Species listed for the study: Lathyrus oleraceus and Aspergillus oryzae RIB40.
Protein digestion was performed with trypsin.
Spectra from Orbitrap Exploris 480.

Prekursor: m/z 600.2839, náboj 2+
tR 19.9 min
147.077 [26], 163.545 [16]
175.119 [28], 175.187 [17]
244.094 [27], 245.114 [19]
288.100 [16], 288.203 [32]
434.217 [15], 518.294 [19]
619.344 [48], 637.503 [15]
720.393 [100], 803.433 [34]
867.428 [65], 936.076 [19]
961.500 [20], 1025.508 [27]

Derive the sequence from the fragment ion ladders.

Converting the precursor at m/z 600.2839 (2+) to neutral mass gives 1198.553 Da.

In the y series, reading runs from the C-terminus and begins at water plus a proton (19.018):
y1 175.119: +156.101 = R
y2 288.203: +113.084 = L/I
y4 518.294: +230.091 = a gap consistent with E + T, or M + V
y5 619.344: +101.050 = T
y6 720.393: +101.049 = T
y7 867.428: +147.035 = M(+15.99)
y9 1025.508: +158.080 = a gap consistent with A + S, or G + T
Last y ion to whole peptide (MH+): 174.05 = maybe S + S

Result: [174.05 Da][158.080 Da]M(ox)TT[230.091 Da]LR, incomplete where a mass is shown. Each L may be isoleucine.

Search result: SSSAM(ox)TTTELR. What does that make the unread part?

SS weighs 174.064, for the gap of 174.05.
SA weighs 158.069, for the gap of 158.080.
TE weighs 230.090, for the gap of 230.091.
Peptide mass: 1198.550 Da (calculated).

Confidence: 0.99
Annotation:
y1	175.119
y2	288.203
y4	518.294
y5	619.344
y6	720.393
y7	867.428
y7++	434.217
y9	1025.508
y7-CH4SO	803.433
y9-CH4SO	961.500
b3-H2O	244.094
a2	147.077